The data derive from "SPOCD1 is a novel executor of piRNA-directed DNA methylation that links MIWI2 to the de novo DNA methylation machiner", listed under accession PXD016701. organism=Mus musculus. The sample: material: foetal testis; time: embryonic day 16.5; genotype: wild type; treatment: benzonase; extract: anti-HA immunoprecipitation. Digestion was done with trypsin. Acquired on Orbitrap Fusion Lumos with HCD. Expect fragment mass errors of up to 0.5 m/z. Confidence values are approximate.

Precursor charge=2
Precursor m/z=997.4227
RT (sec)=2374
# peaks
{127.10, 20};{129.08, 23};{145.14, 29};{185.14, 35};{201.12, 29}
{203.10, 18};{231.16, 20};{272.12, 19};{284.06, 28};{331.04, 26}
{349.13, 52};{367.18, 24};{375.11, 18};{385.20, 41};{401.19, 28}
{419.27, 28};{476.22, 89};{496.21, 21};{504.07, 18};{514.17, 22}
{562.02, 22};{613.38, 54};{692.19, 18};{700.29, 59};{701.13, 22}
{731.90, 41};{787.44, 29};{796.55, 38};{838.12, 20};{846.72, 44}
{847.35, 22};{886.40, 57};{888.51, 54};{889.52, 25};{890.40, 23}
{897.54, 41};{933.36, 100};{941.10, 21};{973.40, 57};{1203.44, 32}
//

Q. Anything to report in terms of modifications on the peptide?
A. Yes, it is modified: carbamidomethylation on C6.

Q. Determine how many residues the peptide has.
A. Length: 19 residues.

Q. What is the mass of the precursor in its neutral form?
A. The neutral mass is 1992.831 Da, from (m/z − 1.00728) × 2.

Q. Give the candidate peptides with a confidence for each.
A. LSTTEC[+57.0215]VDDSGESHGGNTK
P(correct): 0.99

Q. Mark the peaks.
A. y1-H2O at 129.08 | b2 at 201.12 | y2-NH3 at 231.16 | b3-H2O at 284.06 | a4 at 375.11 | b4-H2O at 385.20 | y4-H2O at 401.19 | y4 at 419.27 | y5 at 476.22 | b5-H2O at 514.17 | y6 at 613.38 | b6 at 692.19 | y7 at 700.29 | y7 isotope at 701.13 | y14^2+ at 731.90 | y15-H2O^2+ at 787.44 | y15^2+ at 796.55 | y16^2+ at 846.72 | y9 at 886.40 | y17-H2O^2+ or b8-H2O at 888.51 | y17^2+ at 897.54 | y18^2+ at 941.10 | y10 at 973.40 | y12 at 1203.44

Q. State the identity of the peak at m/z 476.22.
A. Assignment for m/z 476.22: y5, i.e. the last 5 residues (GGNTK), charge 1+.